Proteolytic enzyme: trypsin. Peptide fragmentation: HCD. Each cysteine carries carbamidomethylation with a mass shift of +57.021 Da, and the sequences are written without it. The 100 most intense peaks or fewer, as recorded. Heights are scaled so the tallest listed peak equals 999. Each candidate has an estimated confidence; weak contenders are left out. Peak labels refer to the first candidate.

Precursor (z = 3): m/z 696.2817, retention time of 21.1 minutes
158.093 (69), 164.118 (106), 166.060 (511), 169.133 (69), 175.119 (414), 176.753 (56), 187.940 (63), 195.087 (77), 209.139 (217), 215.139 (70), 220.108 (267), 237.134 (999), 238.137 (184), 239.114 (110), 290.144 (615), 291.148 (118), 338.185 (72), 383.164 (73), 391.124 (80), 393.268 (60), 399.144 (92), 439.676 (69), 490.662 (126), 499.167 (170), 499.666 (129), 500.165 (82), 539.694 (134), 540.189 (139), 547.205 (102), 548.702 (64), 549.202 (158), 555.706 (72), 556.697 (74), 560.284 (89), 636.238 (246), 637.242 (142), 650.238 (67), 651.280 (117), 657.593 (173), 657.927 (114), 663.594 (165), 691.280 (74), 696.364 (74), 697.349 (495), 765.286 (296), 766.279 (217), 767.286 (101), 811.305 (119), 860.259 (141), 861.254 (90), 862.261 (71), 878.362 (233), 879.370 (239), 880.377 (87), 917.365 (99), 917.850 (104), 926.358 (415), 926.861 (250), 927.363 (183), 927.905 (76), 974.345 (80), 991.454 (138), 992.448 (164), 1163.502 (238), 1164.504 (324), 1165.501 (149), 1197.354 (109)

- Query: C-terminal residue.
  Arginine, written R.

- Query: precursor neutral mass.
  The m/z less the proton mass (1.00728), all multiplied by 3, is 2085.823 Da.

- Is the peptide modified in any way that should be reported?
  Nope.

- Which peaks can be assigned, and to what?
  237.134 b2 | 290.144 y2 | 175.119 y1 | 1164.504 y10 isotope | 765.286 y6 | 636.238 y5 | 879.370 y7 isotope | 1163.502 y10 | 878.362 y7 | 209.139 a2 | 238.137 b2 isotope | 1165.501 y10 2nd isotope | 637.242 y5 isotope | 991.454 y8 | 539.694 b9-H2O(2+) | 291.148 y2 isotope | 239.114 int(HT) | 880.377 y7 2nd isotope | 195.087 int(HG) | 338.185 b3 | 158.093 y1-NH3 | 548.702 b9(2+)

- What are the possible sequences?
  VHTECCHGDLLECADDR, very high

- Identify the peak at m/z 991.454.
  The identity of the m/z 991.454 peak is y8: the last 8 residues (LLECADDR), charge 1+.

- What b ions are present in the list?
  b2, b3 and b9.

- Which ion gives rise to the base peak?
  m/z 237.134: b2, the first 2 residues (VH), charge 1+.

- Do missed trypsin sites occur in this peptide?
  None.